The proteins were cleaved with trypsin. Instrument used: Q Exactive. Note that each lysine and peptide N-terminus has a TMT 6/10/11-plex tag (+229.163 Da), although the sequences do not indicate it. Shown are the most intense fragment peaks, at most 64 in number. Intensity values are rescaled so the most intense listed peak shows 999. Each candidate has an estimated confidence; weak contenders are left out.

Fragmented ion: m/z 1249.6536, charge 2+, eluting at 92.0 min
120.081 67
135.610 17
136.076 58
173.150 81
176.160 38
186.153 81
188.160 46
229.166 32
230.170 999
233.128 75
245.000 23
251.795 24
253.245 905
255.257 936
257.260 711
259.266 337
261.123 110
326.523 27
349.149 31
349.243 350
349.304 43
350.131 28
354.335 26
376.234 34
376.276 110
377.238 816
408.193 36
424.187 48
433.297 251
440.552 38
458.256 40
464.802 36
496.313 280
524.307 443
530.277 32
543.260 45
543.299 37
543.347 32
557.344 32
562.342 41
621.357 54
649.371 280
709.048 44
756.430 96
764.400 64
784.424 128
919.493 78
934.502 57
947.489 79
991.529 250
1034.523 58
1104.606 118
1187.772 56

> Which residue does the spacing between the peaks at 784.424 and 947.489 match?
The difference is 163.065, which corresponds to tyrosine (Y), residue mass 163.063.

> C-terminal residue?
It is lysine (K).

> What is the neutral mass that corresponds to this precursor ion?
By the relation M = (m/z − 1.00728) × 2, M is 2497.293 Da.

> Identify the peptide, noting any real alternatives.
FFPYYSFNVLGGLDSEGK
Confidence: 99%

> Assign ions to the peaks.
  376.276 y1
  433.297 y2
  562.342 y3
  649.371 y4
  764.400 y5
  934.502 y7
  991.529 y8
  1104.606 y9
  377.238 b1
  524.307 b2
  621.357 b3
  784.424 b4
  947.489 b5
  1034.523 b6
  349.243 a1
  496.313 a2
  756.430 a4
  919.493 a5
  233.128 internal-PY-CO
  261.123 internal-PY
  349.149 internal-SFN
  408.193 internal-FPY
  424.187 internal-PYY
  120.081 immonium F
  136.076 immonium Y
  230.170 intact tag